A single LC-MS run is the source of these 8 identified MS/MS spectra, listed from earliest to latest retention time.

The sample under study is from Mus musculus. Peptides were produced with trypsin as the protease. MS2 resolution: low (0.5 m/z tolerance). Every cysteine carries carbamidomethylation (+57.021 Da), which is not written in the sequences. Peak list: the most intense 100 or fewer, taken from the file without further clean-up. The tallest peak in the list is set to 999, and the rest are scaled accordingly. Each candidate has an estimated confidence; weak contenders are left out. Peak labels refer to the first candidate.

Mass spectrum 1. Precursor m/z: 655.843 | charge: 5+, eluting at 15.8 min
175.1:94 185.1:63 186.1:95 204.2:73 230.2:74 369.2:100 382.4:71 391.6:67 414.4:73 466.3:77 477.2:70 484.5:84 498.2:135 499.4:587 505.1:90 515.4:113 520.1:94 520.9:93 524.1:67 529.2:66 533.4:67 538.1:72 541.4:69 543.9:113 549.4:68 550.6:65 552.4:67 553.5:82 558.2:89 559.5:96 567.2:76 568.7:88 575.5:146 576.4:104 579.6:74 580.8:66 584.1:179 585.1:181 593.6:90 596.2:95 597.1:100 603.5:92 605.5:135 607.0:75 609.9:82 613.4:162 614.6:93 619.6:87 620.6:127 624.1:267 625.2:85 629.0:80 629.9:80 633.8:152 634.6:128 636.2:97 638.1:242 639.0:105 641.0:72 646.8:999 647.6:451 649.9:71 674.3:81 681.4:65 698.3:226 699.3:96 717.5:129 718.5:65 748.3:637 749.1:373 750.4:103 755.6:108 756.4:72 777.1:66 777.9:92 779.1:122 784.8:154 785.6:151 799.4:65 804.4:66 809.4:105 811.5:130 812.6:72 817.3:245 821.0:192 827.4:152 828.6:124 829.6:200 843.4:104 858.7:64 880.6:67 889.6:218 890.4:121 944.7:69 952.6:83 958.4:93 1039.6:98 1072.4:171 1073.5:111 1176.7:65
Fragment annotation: y1 or a2 175.1; y3 369.2; b7^2 414.4; y4 498.2; b5 584.1; y10^2 605.5; y5 613.4; y17^3 636.2; y11^2 641.0; b6 698.3; b6 iso1 699.3; b14-H2O^2 or b7-H2O 809.4; y15^2 821.0; b7 827.4; y7 843.4; y16^2 889.6; b16^2 890.4; y8 958.4; y9 1072.4; y9 iso1 1073.5; y21^2 1176.7
Peptide: SDHEDNEPSDEDQHSGSEAHNDDDDEGHR
Chance of being right: 99%
Share of listed intensity explained: 21% | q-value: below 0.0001 | From protein: RNA polymerase-associated protein LEO1 (Leo1, Q5XJE5) | Neutral mass: 3274.179 Da | Residues whose order the peaks leave open: S1-D5, S9-D12, S15-G16, S17-E18, G27-R29

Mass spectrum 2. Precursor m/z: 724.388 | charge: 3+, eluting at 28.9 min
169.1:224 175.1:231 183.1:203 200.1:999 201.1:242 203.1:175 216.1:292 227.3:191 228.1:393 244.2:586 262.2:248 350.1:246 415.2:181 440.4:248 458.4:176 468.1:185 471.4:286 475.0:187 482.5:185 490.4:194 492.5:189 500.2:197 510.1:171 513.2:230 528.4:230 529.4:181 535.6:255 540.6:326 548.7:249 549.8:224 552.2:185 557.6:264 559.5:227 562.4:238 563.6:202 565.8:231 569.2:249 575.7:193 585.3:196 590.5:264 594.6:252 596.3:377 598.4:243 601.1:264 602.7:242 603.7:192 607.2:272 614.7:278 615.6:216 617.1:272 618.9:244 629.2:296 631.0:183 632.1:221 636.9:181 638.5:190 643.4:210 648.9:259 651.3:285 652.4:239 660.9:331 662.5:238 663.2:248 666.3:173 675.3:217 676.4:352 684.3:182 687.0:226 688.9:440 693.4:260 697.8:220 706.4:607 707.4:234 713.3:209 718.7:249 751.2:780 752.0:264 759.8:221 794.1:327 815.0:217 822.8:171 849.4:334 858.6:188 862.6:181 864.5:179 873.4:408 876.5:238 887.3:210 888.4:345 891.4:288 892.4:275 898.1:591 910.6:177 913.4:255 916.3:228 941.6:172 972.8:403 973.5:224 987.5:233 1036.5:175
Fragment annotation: a2 200.1; b2 228.1; y2 244.2; y4 475.0; y5 562.4; y6 675.3; b13^2 684.3; precursor-H2O^3 718.7; y14^2 751.2; y15^2 815.0; b16^2 849.4; y16^2 858.6; y8 891.4; b9 910.6; y18^2 972.8
Peptide: NILDSKPAANKKSELSCAPK
Chance of being right: 99%
Share of listed intensity explained: 21% | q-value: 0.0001 | From protein: Coronin-1C (Coro1c, Q9WUM4) | Neutral mass: 2170.142 Da | Residues whose order the peaks leave open: N1-I2, L3-D4, P7-A9, N10-K12, C17-A18, P19-K20

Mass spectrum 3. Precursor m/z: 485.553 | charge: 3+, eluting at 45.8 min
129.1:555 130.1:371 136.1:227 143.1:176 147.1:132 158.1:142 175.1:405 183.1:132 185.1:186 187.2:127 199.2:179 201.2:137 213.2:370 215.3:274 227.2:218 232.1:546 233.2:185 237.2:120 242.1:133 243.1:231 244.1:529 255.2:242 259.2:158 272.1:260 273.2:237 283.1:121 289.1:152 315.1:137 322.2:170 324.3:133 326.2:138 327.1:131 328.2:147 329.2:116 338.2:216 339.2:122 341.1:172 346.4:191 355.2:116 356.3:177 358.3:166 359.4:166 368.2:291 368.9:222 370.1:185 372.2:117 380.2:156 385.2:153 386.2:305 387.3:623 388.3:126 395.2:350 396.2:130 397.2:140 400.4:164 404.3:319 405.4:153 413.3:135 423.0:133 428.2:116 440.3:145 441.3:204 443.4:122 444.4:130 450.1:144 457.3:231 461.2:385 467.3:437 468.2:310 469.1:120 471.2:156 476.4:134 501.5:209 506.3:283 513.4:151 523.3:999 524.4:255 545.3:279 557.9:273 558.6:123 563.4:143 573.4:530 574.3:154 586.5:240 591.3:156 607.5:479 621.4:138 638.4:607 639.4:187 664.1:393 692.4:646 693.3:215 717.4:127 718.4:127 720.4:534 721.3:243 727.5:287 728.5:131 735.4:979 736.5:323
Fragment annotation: imm. Y 136.1; y1 175.1; b2-NH3 255.2; b2 272.1; y2 338.2; b3 387.3; b3 iso1 388.3; y3 395.2; y3 iso1 396.2; y4 523.3; y4 iso1 524.4; b4 573.4; b4 iso1 574.3; y5 638.4; y5 iso1 639.4; b5 720.4; b5 iso1 721.3; y6 735.4; y6 iso1 736.5
Peptide: DRDWFPDQGYR
Chance of being right: 99%
Share of listed intensity explained: 30% | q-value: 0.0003 | From protein: Protein PRRC2C (Prrc2c, Q3TLH4) | Neutral mass: 1453.637 Da | Residues whose order the peaks leave open: D1-R2

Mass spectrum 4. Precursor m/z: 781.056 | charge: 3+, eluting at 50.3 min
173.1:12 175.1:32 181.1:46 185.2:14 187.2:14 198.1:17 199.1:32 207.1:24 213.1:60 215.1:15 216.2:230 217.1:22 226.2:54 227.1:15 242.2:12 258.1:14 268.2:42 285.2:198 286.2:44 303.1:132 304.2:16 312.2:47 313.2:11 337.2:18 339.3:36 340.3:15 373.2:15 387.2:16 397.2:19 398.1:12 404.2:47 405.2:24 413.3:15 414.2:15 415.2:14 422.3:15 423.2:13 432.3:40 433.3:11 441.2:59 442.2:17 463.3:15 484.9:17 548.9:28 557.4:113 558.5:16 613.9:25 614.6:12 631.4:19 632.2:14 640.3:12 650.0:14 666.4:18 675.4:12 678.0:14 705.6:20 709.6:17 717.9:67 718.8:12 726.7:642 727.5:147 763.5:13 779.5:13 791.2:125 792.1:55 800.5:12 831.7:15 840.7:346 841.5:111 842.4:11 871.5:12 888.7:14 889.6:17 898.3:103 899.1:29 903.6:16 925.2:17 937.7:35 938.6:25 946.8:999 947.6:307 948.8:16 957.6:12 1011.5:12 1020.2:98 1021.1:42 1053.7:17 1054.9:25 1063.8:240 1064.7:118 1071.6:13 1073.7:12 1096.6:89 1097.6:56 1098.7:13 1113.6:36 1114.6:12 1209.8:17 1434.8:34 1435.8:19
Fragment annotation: y1 175.1; b2-NH3 199.1; b2 216.2; b3-H2O 285.2; b3 303.1; b4-H2O 432.3; b4-H2O iso1 433.3; y11^2 557.4; y12^2 613.9; y14^2 726.7; y15^2 791.2; y16^2 840.7; y17^2 898.3; y18^2 946.8; y19^2 1020.2; y20^2 1063.8; y11-NH3 1096.6; y11 1113.6; y11 iso1 1114.6; y14-NH3 1434.8; y14-NH3 iso1 1435.8
Peptide: SQSFPDVEPQLPQAPTRGGSSR
Chance of being right: 99%
Share of listed intensity explained: 60% | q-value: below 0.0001 | From protein: Tensin-1 (Tns1, E9Q0S6) | Neutral mass: 2340.146 Da | Residues whose order the peaks leave open: S1-Q2, P9-Q10, P12-S21

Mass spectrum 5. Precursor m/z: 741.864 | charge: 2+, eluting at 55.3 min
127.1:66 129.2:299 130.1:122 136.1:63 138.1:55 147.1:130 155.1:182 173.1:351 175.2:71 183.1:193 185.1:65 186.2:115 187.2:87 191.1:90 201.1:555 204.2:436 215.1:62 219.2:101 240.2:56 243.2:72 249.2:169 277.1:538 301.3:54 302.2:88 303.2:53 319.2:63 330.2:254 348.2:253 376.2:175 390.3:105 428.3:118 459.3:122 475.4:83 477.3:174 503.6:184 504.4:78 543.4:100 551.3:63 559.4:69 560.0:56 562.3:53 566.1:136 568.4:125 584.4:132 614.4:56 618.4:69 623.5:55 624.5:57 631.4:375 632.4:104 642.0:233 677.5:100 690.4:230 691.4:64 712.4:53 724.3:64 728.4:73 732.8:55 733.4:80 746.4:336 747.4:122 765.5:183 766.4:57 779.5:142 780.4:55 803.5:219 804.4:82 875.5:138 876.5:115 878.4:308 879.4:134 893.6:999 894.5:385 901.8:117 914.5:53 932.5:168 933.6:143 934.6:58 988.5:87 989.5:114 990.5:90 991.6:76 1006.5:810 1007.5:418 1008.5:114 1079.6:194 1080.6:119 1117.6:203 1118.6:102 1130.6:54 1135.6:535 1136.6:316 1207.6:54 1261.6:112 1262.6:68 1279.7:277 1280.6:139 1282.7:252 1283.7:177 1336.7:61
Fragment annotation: y1-H2O 129.2; y1 147.1; a2 173.1; b2-H2O 183.1; y2-H2O 186.2; b2 201.1; y2 204.2; y3-H2O 301.3; y3 319.2; b3-H2O 330.2; b3 348.2; y4 376.2; b4-H2O 459.3; y5 475.4; b4 477.3; y10-H2O^2 559.4; a5 562.3; y10^2 568.4; y6-NH3 614.4; y6 631.4; y6 iso1 632.4; y11^2 642.0; y12^2 677.5; y7-H2O 728.4; y7 746.4; y7 iso1 747.4; y8 893.6; y8 iso1 894.5; y9-H2O 988.5; y9-NH3 989.5; y9 1006.5; y9 iso1 1007.5; a9 1079.6; y10-H2O 1117.6; y10 1135.6; y10 iso1 1136.6; b11-H2O 1261.6; b11 1279.7; b11 iso1 1280.6; y11 1282.7; y11 iso1 1283.7
Peptide: EAFELFDRVGDGK
Chance of being right: 99%
Share of listed intensity explained: 61% | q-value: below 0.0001 | From protein: Myosin light chain 6B (Myl6b, Q8CI43) | Neutral mass: 1481.713 Da | Residues whose order the peaks leave open: none

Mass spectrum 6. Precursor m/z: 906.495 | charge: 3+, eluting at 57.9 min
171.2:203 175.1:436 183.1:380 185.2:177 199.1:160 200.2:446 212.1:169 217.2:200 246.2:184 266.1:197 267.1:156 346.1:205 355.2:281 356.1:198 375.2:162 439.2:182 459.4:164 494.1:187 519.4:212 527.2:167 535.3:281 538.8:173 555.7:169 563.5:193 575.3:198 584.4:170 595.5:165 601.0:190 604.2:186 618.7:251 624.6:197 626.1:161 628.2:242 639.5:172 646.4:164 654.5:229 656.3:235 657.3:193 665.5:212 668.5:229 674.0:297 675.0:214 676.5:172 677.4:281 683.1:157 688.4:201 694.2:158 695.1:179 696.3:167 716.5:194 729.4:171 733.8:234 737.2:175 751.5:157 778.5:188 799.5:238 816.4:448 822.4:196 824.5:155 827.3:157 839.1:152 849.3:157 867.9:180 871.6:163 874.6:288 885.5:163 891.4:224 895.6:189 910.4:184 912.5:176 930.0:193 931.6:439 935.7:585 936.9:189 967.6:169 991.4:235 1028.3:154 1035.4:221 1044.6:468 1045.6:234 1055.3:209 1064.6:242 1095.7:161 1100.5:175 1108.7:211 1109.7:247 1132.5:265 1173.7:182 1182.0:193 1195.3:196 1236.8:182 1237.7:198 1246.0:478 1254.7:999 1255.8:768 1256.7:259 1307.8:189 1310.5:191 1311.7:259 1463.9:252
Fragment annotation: y1 175.1; a2 200.2; y2 246.2; y3 375.2; y5 575.3; b6 668.5; y6 688.4; y7-NH3 799.5; y7 816.4; y8 931.6; y9 1044.6; y9 iso1 1045.6; a11 1108.7; y22^2 1182.0; y11-NH3 1237.7; y23^2 1246.0; y11 1254.7; y11 iso1 1255.8; b14 1463.9
Peptide: NIKVGRPSNIGQAQPIIDQLAEEAR
Chance of being right: 99%
Share of listed intensity explained: 29% | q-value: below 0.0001 | From protein: Poly(U)-binding-splicing factor PUF60 (Puf60, Q3UEB3) | Neutral mass: 2716.463 Da | Residues whose order the peaks leave open: N1-I2, V4-R6, P7-Q14, P15-I16, A21-E22

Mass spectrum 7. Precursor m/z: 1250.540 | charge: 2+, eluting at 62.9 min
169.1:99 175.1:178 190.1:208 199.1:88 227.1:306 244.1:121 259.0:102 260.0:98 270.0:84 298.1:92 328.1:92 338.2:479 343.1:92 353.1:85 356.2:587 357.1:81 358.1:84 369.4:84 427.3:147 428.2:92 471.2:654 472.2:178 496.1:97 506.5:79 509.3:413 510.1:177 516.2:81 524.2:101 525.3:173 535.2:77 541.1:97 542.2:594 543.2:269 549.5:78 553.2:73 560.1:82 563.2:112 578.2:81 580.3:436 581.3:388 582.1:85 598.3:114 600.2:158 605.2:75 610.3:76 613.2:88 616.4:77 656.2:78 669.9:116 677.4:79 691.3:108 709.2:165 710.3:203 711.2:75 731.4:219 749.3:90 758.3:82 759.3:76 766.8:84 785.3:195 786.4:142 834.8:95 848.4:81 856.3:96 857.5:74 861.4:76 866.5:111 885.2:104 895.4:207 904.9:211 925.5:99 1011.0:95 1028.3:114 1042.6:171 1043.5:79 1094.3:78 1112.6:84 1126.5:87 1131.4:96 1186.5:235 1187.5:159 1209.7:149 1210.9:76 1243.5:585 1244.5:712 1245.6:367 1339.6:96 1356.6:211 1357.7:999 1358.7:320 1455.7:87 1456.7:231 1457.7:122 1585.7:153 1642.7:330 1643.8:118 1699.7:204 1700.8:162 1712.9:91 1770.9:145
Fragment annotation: y1 175.1; b1 190.1; y2 338.2; b3 358.1; y4 509.3; y4 iso1 510.1; y5 580.3; b5-H2O 598.3; b5 616.4; y6-H2O 691.3; y6 709.2; b6 731.4; y7 895.4; y8 1042.6; y8 iso1 1043.5; b11-H2O 1126.5; y10 1186.5; y10 iso1 1187.5; y11 1243.5; y12-NH3 1339.6; y12 1356.6; y13 1455.7
Peptide: [+42.0106]-M[+15.9949]APEEDAGGEVLGGSFWEAGNYR
Chance of being right: 99%
Share of listed intensity explained: 26% | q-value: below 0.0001 | From protein: Protein kinase C and casein kinase II substrate protein 3 (Pacsin3, Q99JB8) | Neutral mass: 2499.065 Da | Residues whose order the peaks leave open: A2-P3, A7-E10, G14-S15, G20-N21

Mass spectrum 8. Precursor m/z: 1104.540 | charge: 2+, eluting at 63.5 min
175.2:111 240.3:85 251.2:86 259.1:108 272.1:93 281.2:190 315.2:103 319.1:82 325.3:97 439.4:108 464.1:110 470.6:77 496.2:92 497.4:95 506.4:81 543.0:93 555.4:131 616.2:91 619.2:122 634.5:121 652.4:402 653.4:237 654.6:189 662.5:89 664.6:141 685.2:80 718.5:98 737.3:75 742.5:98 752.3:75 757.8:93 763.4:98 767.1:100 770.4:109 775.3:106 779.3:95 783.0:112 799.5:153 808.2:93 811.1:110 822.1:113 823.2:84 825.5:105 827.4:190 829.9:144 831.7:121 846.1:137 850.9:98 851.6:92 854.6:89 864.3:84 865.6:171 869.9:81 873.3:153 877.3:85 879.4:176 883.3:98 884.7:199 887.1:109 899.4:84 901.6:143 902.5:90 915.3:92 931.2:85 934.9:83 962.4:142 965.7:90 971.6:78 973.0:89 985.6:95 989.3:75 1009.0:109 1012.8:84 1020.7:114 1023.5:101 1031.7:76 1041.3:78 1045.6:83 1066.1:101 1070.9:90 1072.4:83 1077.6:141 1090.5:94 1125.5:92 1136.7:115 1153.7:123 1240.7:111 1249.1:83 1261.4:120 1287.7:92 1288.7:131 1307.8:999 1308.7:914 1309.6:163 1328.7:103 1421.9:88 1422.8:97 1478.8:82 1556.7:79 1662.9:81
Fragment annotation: y1 175.2; y2 272.1; y5 555.4; a7 616.2; y6 652.4; b9-H2O 770.4; y15^2 783.0; y7 799.5; y16^2 831.7; b10 901.6; b10 iso1 902.5; y19^2 989.3; y10 1153.7; y12 1307.8; y12 iso1 1308.7; b16 1556.7
Peptide: GSSEEGPSGLPGPWAFPPSVPR
Chance of being right: 90%
Share of listed intensity explained: 29% | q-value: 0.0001 | From protein: Phosphatidylinositol 4,5-bisphosphate 5-phosphatase A (Inpp5j, P59644) | Neutral mass: 2207.065 Da | Residues whose order the peaks leave open: G1-S3, E4-G6, S8-L10, P11-G12, P13-A15, P18-V20